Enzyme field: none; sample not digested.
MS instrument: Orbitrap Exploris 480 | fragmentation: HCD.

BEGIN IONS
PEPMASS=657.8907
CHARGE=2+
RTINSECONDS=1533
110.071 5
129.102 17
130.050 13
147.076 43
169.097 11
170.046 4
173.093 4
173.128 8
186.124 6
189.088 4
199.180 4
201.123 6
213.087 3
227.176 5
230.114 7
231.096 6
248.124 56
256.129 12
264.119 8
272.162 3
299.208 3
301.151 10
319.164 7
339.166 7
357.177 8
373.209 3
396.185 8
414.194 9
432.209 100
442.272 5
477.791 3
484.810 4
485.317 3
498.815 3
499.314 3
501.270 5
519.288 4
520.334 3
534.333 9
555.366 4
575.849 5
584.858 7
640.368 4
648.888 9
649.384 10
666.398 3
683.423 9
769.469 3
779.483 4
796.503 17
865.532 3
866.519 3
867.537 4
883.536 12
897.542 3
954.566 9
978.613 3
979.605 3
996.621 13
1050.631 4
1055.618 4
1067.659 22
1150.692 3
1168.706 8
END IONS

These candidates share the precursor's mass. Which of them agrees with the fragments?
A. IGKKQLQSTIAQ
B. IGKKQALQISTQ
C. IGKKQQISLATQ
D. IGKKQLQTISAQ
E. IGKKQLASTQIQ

C = IGKKQQISLATQ. Matched b and y ions stand at 8 for A, 9 for B, 15 for C, 7 for D and 6 for E.

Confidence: confident
Fragment annotation: 147.076 [y1]; 248.124 [y2]; 319.164 [y3]; 299.208 [b3]; 555.366 [b5]; 683.423 [b6]; 796.503 [b7]; 883.536 [b8]; 442.272 [b8++]; 996.621 [b9]; 498.815 [b9++]; 1067.659 [b10]; 534.333 [b10++]; 1168.706 [b11]; 584.858 [b11++]; 130.050 [y1-NH3]; 230.114 [y2-H2O]; 231.096 [y2-NH3]; 301.151 [y3-H2O]; 501.270 [y5-H2O]; 666.398 [b6-NH3]; 779.483 [b7-NH3]; 865.532 [b8-H2O]; 866.519 [b8-NH3]; 978.613 [b9-H2O]; 1050.631 [b10-NH3]; 1150.692 [b11-H2O]; 575.849 [b11-H2O++]; 648.888 [precursor-H2O++]; 649.384 [precursor-NH3++]; 173.093 [AT internal]; 173.128 [IS-CO internal]; 186.124 [GK internal]; 201.123 [IS internal]; 272.162 [SLA internal]; 373.209 [SLAT internal]; 499.314 [b9++ iso1]